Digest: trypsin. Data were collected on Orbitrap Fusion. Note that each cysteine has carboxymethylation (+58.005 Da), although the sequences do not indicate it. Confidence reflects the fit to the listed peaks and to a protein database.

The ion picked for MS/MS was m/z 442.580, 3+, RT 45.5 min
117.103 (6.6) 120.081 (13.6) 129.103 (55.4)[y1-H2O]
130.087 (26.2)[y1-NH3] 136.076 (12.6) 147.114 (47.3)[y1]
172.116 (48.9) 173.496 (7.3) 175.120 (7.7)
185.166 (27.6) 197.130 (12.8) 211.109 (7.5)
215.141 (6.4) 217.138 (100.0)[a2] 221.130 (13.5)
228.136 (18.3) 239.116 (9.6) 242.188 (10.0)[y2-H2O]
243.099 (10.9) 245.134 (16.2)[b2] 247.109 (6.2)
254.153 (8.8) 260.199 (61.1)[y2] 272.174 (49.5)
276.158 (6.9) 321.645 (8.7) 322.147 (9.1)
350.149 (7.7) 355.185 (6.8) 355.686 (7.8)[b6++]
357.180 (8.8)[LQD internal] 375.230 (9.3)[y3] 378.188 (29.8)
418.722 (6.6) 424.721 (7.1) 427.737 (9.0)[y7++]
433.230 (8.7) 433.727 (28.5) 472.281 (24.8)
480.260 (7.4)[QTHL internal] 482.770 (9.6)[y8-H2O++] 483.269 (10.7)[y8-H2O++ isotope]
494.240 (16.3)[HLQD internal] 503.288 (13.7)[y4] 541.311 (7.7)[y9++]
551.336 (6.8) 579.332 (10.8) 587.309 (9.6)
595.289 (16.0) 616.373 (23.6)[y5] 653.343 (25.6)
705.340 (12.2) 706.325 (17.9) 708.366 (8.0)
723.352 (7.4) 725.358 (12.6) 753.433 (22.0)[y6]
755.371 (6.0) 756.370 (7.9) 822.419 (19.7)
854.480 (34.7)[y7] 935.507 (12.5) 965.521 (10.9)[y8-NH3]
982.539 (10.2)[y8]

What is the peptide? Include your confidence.
MLVQTHLQDLK
Certainty: high, 99%

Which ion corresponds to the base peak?
Peak m/z 217.138 -> a2: the first 2 residues (ML), charge 1+, minus CO.

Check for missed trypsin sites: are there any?
No.

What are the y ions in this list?
y1, y2, y3, y4, y5, y6, y7, y8 and y9.

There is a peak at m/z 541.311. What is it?
m/z 541.311: y9++, the last 9 residues (VQTHLQDLK), charge 2+.